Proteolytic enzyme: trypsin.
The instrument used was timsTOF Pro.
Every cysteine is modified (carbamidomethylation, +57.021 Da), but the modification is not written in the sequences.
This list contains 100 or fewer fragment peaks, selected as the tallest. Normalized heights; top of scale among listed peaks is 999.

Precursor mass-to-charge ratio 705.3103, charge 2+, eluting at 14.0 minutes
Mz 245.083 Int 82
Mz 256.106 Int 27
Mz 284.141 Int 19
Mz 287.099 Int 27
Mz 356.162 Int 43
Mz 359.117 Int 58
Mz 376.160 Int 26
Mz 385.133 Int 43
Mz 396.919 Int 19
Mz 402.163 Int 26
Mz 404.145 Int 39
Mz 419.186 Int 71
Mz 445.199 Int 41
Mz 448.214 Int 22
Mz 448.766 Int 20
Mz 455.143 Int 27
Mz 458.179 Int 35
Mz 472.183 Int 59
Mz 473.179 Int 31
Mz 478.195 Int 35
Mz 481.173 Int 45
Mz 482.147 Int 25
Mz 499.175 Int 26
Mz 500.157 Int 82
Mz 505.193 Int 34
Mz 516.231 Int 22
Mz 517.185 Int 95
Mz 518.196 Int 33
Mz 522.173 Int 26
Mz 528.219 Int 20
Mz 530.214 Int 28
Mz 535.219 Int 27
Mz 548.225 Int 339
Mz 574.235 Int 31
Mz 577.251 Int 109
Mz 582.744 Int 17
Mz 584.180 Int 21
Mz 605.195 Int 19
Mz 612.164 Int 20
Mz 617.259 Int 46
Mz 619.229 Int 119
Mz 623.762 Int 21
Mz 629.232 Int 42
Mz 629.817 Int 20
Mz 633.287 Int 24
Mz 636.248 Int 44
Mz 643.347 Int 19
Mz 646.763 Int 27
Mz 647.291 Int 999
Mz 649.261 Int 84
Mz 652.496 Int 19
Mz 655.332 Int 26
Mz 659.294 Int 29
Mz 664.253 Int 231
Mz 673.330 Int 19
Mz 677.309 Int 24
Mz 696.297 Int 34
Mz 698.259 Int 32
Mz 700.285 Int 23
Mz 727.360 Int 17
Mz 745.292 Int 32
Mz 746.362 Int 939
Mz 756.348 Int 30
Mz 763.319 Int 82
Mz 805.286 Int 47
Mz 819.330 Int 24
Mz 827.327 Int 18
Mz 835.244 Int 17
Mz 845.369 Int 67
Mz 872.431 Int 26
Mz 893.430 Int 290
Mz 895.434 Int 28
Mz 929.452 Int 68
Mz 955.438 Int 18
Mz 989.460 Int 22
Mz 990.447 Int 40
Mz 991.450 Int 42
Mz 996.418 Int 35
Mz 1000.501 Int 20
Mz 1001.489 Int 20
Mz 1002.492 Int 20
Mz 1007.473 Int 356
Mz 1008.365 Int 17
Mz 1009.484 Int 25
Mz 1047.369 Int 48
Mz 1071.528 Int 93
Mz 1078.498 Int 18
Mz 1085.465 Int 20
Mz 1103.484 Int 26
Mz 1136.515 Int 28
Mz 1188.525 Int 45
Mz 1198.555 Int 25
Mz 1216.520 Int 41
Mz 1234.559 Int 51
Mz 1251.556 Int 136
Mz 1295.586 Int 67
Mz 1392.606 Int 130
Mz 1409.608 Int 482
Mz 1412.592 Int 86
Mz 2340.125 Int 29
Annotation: 419.186 [y3], 548.225 [y4], 647.291 [y5], 746.362 [y6], 893.430 [y7], 1007.473 [y8], 1136.515 [y9], 517.185 [b5], 664.253 [b6], 763.319 [b7], 402.163 [y3-NH3], 530.214 [y4-H2O], 989.460 [y8-H2O], 990.447 [y8-NH3], 385.133 [b4-H2O], 499.175 [b5-H2O], 500.157 [b5-NH3], 845.369 [b8-NH3], 696.297 [precursor-H2O 2+], 1409.608 [precursor], 359.117 [DEN internal], 991.450 [y8-NH3 M+1]
Sequence: SADENFVVEEDR [99%]
Molecular formula: C58H88N16O25
Calculated mass: 1408.6107 Da
Matched intensity: 60%
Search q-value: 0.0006
Order not fixed by the main ion series: S1-D3, E10-R12